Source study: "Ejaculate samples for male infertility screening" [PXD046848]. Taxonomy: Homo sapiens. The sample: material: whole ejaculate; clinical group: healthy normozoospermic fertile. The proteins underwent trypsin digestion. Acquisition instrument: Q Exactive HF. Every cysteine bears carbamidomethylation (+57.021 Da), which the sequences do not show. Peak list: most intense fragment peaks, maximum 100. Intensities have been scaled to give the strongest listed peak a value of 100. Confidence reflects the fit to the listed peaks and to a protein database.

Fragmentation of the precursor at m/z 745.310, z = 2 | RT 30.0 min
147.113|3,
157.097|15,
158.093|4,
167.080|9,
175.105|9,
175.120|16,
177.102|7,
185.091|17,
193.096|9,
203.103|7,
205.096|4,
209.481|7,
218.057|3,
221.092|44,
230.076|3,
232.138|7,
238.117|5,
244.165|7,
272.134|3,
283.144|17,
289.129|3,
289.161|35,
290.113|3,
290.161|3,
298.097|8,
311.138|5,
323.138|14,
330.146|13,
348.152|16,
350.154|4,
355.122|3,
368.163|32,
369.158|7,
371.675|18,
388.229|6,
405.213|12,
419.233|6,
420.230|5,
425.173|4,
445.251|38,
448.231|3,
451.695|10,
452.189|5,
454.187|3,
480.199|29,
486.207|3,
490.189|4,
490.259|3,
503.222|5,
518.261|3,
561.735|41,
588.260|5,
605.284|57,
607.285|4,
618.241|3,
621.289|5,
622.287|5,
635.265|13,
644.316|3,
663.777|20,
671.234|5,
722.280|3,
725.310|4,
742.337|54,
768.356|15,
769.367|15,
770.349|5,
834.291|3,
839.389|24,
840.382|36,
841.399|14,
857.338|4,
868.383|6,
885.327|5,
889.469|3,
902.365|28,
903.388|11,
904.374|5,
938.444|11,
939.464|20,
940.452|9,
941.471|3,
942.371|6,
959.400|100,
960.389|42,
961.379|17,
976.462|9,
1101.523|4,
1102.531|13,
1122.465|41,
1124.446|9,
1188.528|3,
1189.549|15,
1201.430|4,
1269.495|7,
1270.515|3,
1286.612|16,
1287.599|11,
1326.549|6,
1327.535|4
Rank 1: YGFYGCHCGVGGR
Conf.: 99%
Competing matches: none found
Modifications: only the fixed ones | Chemical formula: C64H88N20O18S2 | Theoretical neutral mass: 1488.6027 Da | Cleavages seen: 12 of 12 | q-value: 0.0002 | From protein: Phospholipase A2, membrane associated (PLA2G2A, P14555) | Position in protein: 41-53 | Observed mass: 1488.605 Da | Cleavage: one end was not made by the enzyme
Peak assignments: 175.12 [y1] | 232.14 [y2] | 289.16 [y3] | 388.23 [y4] | 445.25 [y5] | 605.28 [y6] | 742.34 [y7] | 371.68 [y7++] | 902.37 [y8] | 451.70 [y8++] | 959.40 [y9] | 480.20 [y9++] | 1122.47 [y10] | 561.74 [y10++] | 635.27 [y11++] | 1326.55 [y12] | 663.78 [y12++] | 221.09 [b2] | 368.16 [b3] | 885.33 [b7] | 158.09 [y1-NH3] | 272.13 [y3-NH3] | 588.26 [y6-NH3] | 725.31 [y7-NH3] | 942.37 [y9-NH3] | 350.15 [b3-H2O] | 193.10 [a2] | 857.34 [a7] | 157.10 [int. GV] | 177.10 [int. GF-CO] | 205.10 [int. GF] | 218.06 [int. GC] | 283.14 [int. FY-CO] | 298.10 [int. CH] | 311.14 [int. FY] | 454.19 [int. HCGV]